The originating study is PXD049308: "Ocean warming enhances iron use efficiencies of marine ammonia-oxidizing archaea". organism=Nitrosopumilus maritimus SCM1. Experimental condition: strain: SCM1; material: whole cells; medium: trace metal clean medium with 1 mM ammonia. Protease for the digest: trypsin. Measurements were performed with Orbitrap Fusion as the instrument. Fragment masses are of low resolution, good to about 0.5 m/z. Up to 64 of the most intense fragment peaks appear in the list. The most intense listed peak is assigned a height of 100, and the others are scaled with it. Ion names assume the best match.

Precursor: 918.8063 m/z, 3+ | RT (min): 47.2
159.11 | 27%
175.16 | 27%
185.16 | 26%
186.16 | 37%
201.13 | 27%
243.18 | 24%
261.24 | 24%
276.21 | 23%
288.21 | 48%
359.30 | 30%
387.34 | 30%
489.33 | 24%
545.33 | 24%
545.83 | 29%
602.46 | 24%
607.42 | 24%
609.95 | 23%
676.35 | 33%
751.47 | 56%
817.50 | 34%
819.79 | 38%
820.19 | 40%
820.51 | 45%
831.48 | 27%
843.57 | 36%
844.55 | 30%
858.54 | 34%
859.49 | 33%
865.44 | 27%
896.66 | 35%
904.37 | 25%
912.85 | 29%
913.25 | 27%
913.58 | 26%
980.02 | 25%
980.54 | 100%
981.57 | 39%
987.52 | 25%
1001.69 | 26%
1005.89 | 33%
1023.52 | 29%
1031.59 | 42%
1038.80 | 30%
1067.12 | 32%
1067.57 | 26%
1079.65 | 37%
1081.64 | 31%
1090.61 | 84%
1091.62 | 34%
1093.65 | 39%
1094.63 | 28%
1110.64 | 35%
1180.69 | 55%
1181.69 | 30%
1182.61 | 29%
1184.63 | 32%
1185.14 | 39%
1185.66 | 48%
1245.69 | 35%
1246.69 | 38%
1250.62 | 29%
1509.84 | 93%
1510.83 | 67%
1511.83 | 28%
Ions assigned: y3++ (159.11) | y5 (489.33) | y8 (817.50) | y9 (980.54) | y10 (1093.65) | y11 (1180.69) | y14 (1509.84) | b3 (288.21) | b4 (387.34) | b9 (1001.69) | b11 (1245.69) | b15++ (831.48) | y2-NH3 (243.18) | b10-NH3 (1081.64) | prec-H2O+++ (912.85) | y9 13C (981.57) | y10 13C (1094.63) | y11 13C (1181.69) | y14 13C (1510.83)
Proposed peptide: VGMVFQKPNPFPTMSIYDNVTAGLK
Chance of being right: 90%
PTMs: none
Calculated mass: 2753.3921 Da
Mass error: +1.8 ppm
Intensity explained: 35%
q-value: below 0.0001
Protein match: Phosphate ABC transporter, ATPase subunit (Nmar_0483, A9A193)
Position in protein: 112-136
Order taken from the database: V1-M3, F5-N9, P10-F11, P12-M14, D18-V20, T21-A22, G23-K25